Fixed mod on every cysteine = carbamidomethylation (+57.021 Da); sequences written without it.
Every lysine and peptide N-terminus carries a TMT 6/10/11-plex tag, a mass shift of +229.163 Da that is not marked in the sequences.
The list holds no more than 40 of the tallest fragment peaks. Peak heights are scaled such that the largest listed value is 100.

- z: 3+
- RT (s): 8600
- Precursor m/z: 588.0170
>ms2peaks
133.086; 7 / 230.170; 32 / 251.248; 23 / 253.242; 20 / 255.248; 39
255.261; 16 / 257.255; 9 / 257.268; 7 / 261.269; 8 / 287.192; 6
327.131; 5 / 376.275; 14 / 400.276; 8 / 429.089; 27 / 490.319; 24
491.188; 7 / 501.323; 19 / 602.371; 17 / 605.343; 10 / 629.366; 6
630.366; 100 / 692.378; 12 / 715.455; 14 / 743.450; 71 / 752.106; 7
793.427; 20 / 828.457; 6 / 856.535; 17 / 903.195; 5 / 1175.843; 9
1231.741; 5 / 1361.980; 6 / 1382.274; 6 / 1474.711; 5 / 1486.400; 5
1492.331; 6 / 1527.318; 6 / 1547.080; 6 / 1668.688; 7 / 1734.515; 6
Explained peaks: 376.275 [y1 +K]; 490.319 [y2 +N]; 605.343 [y3 +D]; 692.378 [y4 +S]; 793.427 [y5 +T]; 287.192 [b1 +G]; 400.276 [b2 +I]; 501.323 [b3 +T]; 630.366 [b4 +E]; 743.450 [b5 +L]; 856.535 [b6 +L]; 602.371 [a4]; 715.455 [a5]; 230.170 [whole tag]
Peptide: GITELLLTSDNK (99%)
Modified residues: only the fixed ones
Formula: C72[13C]8H138N16[15N]2O25
Theoretical neutral mass: 1761.0290 Da
Matched intensity: 58%
Bonds covered: 11 of 11
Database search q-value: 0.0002
Neutral mass: 1761.029 Da

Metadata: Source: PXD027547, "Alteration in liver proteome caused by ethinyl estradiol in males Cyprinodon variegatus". The sample material stems from Cyprinodon variegatus. Recorded for this sample: run type: fraction series; material: liver; sex: male; TMT mix: 5 ethinyl estradiol 100 ng/L pools and 5 solvent control (DMSO) pools; time: 7 days exposure. Proteins were subjected to digestion with trypsin. Which instrument? LTQ Orbitrap Elite.